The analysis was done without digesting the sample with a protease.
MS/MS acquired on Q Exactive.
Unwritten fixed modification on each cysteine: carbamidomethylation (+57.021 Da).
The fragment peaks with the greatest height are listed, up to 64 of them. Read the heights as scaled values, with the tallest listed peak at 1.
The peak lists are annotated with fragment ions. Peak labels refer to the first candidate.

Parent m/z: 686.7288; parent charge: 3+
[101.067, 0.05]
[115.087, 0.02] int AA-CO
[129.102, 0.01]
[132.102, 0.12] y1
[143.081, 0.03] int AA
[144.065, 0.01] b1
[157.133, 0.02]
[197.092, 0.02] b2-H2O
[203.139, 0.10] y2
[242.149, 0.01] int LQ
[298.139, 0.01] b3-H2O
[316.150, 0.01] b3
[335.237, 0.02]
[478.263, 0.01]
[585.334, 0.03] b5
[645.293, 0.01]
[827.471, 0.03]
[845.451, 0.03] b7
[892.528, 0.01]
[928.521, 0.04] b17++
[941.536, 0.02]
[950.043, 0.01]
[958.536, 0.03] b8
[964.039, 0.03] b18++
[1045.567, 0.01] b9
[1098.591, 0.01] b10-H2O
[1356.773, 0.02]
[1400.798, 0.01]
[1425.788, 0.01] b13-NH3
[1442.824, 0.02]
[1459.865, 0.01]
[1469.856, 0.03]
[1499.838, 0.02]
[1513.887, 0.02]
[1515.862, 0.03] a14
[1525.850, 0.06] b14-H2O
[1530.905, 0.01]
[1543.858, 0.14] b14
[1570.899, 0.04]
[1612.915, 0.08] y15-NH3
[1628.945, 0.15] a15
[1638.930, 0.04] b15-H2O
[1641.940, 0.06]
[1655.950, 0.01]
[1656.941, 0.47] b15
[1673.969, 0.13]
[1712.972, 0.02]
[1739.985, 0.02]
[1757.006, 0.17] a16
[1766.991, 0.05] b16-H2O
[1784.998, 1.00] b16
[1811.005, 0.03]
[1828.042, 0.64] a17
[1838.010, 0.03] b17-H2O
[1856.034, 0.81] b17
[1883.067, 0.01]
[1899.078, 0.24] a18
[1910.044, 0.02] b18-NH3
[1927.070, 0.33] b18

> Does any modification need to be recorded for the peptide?
Yes, namely acetylation on the N-terminus.

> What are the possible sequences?
(ac)-TATLRPYLSAVRATLQAAL (near certain)

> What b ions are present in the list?
b1, b3, b5, b7, b8, b9, b14, b15, b16, b17 and b18.

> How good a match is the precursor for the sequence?
The mass error is +0.6 ppm, as the calculated m/z is 686.7284.